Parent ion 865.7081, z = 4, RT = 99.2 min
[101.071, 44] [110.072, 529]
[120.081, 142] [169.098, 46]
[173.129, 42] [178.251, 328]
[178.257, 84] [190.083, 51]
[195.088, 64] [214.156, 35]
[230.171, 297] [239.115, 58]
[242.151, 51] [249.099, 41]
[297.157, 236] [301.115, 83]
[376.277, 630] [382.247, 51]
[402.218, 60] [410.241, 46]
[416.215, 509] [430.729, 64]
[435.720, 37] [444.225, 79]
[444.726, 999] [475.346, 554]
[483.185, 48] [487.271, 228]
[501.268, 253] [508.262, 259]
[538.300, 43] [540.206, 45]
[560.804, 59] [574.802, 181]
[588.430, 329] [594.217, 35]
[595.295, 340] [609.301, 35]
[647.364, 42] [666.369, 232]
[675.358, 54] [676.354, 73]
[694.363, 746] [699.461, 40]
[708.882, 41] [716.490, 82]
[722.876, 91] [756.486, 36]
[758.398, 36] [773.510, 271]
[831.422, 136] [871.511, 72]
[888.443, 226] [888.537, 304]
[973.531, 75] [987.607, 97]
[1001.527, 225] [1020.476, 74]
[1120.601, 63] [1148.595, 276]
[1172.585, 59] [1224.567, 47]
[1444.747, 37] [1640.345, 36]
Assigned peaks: 101.071 = imm(Q) | 110.072 = imm(H) | 120.081 = imm(F) | 169.098 = int(PA) | 195.088 = int(HG) | 214.156 = int(QI-CO) | 230.171 = intact tag | 239.115 = int(HT) | 242.151 = int(QI) | 297.157 = int(PAQ) | 301.115 = int(DGQ) | 376.277 = y1 | 410.241 = int(PAQI) | 416.215 = b5^2+ | 435.720 = b6-H2O^2+ | 444.225 = int(FPAQ) | 444.726 = b6^2+ | 475.346 = y2 | 483.185 = int(HTED) | 501.268 = b7^2+ | 508.262 = b2 | 538.300 = int(PAQIQ) | 574.802 = b8^2+ | 588.430 = y3 | 595.295 = b3 | 666.369 = a4 | 675.358 = int(PAQIQH) | 676.354 = b4-H2O | 694.363 = b4 | 699.461 = y4-NH3 | 716.490 = y4 | 722.876 = b11^2+ | 756.486 = y5-NH3 | 773.510 = y5 | 831.422 = b5 | 871.511 = y6-NH3 | 888.443 = b6 | 888.537 = y6 | 973.531 = a7 | 987.607 = y7 | 1001.527 = b7 | 1120.601 = a8 | 1148.595 = b8 | 1444.747 = b11
Likeliest peptide: [+229.1629]-YDSVHGIFPAQIQHTEDGFTVDGQLVK[+229.1629], probability 0.99
Theoretical neutral mass: 3458.7876 Da | Precursor error: +4.5 ppm | Bond coverage: 15 of 26 | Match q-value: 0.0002 | Protein's organism: Desulfitobacterium hafniense | Precursor neutral mass: 3458.803 Da | Order taken from the database: Y1-D2, P9-Q11, I12-T20

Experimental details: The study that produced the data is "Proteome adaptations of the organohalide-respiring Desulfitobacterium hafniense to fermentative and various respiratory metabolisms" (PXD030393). The sample derives from Desulfitobacterium hafniense DCB-2. Experimental condition: strain: DCB-2; material: cells; extract: OFF-Gel peptide fraction; fraction: 02. Protease for the digest: trypsin. Run on Orbitrap Fusion Lumos, fragmented with HCD.